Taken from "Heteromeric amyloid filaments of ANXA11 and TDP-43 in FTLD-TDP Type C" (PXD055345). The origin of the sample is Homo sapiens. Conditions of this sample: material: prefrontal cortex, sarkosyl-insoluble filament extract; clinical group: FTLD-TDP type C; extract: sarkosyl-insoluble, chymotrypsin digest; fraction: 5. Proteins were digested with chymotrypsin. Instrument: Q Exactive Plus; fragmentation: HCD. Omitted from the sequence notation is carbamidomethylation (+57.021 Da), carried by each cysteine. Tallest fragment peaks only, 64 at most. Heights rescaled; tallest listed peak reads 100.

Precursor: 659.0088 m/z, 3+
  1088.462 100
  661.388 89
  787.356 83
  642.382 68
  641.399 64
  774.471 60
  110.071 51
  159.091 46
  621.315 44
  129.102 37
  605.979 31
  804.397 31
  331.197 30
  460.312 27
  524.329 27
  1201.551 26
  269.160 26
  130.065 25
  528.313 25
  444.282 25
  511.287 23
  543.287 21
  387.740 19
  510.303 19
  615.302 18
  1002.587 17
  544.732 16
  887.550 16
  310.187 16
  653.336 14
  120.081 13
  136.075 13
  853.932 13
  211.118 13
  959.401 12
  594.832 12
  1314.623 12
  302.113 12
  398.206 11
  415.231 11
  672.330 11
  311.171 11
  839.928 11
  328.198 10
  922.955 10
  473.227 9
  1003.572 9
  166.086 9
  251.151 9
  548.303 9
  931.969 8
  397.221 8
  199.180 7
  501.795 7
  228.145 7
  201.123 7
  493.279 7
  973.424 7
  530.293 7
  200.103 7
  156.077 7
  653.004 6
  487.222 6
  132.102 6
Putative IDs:
#1 ARISDEDWDIIHRVHL (99%)
Mods: none
Chemical formula: C87H135N27O26
Monoisotopic mass: 1974.0072 Da
Precursor mass error: -1.3 ppm
Matched intensity: 59%
Backbone bonds with an ion: 12 of 15
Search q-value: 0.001
Source protein: Peroxisomal multifunctional enzyme type 2 (HSD17B4, P51659)
Organism: Homo sapiens
Precursor neutral mass: 1974.005 Da
Interpreted peaks:
* 110.071 = immonium H
* 132.102 = y1
* 159.091 = immonium W
* 201.123 = internal-IS
* 211.118 = b2-NH3
* 228.145 = b2
* 251.151 = y2-H2O
* 269.160 = y2
* 302.113 = internal-DW
* 331.197 = y5++
* 387.740 = y6++
* 444.282 = y7++
* 487.222 = b8++
* 493.279 = y8-NH3++
* 501.795 = y8++
* 524.329 = y4
* 530.293 = internal-HRVH
* 543.287 = b5
* 544.732 = b9++
* 594.832 = y9++
* 653.004 = precursor-H2O+++
* 653.336 = precursor-NH3+++
* 661.388 = y5
* 672.330 = b6
* 774.471 = y6
* 787.356 = b7
* 804.397 = b13++
* 853.932 = b14++
* 887.550 = y7
* 1002.587 = y8
* 1088.462 = b9
* 1201.551 = b10
* 1314.623 = b11